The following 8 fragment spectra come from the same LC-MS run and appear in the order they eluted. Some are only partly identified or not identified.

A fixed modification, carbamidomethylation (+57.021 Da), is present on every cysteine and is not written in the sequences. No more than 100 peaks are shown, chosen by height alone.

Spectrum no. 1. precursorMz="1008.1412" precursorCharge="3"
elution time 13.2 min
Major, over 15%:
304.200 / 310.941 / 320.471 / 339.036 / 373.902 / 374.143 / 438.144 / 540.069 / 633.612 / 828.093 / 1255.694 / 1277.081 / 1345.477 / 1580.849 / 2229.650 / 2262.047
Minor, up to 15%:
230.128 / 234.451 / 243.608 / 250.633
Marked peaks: no assignments
ID: none found

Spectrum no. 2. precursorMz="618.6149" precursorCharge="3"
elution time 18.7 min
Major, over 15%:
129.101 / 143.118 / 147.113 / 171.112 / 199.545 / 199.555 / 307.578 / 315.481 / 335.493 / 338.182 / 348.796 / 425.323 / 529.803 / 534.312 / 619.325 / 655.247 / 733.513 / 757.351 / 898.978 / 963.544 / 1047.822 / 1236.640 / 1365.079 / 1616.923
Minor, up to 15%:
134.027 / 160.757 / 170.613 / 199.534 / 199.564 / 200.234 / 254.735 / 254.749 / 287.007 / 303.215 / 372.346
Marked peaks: no assignments
ID: no peptide assigned

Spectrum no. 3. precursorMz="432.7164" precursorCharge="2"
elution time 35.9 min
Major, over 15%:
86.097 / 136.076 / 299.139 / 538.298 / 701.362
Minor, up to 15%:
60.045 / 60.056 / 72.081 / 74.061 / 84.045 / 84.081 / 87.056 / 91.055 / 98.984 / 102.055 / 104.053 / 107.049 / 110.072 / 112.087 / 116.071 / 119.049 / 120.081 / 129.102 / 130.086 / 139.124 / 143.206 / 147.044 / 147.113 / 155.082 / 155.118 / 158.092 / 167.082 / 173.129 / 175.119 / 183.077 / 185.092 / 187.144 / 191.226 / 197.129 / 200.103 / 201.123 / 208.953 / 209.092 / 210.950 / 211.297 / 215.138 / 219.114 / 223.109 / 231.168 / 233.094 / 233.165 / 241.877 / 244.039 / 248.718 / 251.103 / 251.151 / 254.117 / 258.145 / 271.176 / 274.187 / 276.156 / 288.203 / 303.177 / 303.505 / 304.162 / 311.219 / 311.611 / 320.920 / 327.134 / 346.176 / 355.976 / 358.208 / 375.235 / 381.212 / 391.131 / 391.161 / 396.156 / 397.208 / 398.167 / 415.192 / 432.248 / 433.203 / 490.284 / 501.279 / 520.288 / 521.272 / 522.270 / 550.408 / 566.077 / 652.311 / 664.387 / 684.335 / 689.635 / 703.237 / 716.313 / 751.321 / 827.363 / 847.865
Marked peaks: no assignments
ID: no peptide assigned

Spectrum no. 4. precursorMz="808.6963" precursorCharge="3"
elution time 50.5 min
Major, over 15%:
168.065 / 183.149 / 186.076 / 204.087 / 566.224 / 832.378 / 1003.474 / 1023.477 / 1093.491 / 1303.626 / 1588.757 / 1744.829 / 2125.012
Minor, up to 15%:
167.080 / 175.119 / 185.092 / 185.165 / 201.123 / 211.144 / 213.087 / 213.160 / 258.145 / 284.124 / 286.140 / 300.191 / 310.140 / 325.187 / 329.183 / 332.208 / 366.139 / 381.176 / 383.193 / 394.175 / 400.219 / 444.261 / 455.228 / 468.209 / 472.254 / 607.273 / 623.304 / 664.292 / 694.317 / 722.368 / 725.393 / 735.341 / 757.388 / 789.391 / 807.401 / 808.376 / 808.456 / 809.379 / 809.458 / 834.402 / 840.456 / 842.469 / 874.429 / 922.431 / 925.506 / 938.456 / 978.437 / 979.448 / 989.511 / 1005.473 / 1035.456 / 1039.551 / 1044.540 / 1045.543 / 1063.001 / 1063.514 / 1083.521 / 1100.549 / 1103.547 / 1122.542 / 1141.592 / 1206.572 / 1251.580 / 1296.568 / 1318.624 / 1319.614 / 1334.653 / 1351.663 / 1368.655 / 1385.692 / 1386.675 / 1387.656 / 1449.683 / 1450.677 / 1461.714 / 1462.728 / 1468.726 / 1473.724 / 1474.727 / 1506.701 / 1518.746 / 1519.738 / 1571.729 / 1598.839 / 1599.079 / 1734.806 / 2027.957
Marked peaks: no assignments
ID: no peptide assigned
A peptide near this m/z would explain some peaks: VLSPPDAPEGPLEVTDIKGDSCK, charge 3, m/z 808.74; its peaks: b2 = 213.160; b3 = 300.191; y3 = 394.175; y5 = 566.224; y6 = 694.317; y7 = 807.401; y8 = 922.431; y9 = 1023.477; y10 = 1122.542; y14 = 1518.746; y19 = 2027.957; y20 = 2125.012

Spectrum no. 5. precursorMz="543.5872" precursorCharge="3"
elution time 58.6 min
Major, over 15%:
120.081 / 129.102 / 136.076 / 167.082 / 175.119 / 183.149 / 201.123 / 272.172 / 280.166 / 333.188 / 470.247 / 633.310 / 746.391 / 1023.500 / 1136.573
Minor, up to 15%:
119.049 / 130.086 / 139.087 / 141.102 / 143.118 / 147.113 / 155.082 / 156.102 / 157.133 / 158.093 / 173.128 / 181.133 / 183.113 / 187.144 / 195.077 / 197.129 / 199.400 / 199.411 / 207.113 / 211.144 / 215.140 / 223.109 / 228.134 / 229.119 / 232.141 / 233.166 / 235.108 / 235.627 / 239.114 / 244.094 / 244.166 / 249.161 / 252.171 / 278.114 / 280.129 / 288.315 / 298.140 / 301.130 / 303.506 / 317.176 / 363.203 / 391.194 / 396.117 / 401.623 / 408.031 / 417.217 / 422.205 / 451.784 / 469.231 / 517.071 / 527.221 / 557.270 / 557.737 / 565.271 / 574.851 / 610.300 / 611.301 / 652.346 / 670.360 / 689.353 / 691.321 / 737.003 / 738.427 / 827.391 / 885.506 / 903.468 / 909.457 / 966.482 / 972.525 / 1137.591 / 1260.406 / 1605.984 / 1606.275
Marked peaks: no assignments
ID: none found

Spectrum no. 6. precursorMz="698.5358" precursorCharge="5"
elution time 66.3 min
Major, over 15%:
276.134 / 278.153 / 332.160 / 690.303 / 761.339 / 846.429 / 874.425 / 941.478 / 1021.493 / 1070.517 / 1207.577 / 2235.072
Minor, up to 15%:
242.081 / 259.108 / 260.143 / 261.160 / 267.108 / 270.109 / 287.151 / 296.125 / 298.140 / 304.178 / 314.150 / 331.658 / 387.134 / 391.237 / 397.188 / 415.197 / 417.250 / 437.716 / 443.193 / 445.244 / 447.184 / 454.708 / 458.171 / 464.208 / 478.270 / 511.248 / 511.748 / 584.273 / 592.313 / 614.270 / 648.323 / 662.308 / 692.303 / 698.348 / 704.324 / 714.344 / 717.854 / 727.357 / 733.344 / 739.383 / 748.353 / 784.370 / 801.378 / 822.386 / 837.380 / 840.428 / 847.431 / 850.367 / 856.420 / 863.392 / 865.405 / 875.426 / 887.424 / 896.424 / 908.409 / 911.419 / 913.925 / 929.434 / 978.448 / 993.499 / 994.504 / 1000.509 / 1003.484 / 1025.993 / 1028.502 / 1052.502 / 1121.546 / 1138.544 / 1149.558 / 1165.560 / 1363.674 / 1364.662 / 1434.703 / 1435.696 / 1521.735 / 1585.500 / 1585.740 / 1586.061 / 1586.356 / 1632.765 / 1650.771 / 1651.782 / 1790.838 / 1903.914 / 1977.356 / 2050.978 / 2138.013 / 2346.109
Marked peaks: no assignments
ID: unassigned

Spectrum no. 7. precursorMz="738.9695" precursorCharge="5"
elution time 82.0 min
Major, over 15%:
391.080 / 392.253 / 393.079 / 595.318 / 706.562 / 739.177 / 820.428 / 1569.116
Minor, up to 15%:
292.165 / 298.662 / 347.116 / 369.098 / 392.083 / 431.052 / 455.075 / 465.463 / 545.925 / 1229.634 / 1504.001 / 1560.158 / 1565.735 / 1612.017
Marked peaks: no assignments
ID: no confident match

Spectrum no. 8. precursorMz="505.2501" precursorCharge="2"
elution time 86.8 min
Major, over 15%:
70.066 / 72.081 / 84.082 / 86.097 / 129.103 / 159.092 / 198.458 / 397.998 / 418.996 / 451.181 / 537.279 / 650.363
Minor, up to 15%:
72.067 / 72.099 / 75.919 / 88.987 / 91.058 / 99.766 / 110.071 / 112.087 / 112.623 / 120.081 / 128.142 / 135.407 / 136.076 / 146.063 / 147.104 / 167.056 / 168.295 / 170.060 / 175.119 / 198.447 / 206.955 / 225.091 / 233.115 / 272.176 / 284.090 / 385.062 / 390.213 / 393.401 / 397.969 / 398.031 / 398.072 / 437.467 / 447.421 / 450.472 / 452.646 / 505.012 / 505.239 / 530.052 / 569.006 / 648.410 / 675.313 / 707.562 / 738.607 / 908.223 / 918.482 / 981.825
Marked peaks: y1 = 175.119; y3 = 390.213; y4 = 537.279; y5 = 650.363; a1 = 146.063; imm L/I = 86.097; imm R-NH3 = 112.087; imm F = 120.081; imm W = 159.092
ID: [Acetyl]-MWLFTNR [tentative]

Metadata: Derived from Schistosoma mansoni. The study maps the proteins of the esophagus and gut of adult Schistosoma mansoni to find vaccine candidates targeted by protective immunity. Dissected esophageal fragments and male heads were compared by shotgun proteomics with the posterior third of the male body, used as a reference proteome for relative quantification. Recorded for this sample: material: esophageal fragment; time: adult, 45 days after mouse infection. Proteins were digested with trypsin.